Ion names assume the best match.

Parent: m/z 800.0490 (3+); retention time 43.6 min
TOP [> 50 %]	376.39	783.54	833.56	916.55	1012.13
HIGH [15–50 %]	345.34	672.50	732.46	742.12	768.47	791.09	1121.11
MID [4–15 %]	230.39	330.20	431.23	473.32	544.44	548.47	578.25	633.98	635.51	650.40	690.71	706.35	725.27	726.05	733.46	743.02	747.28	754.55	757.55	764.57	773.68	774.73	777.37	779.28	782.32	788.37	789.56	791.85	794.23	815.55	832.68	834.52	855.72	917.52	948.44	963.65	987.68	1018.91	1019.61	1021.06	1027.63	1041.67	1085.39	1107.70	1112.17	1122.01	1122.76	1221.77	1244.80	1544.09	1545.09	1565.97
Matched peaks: no ion series assigned
Peptide: none found

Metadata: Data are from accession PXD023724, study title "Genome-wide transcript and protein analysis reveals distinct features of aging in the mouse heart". In terms of species, the sample is from Mus musculus. Experimental condition: strain: Diversity Outbred; material: heart; mixed in run: 10 mice of ages 6, 12 and 18 months, both sexes. The peptides come from proteins digested with trypsin. Fragmentation was carried out by CID, with Orbitrap Fusion as the instrument. Low-resolution MS/MS; allow 0.5 m/z on fragment masses.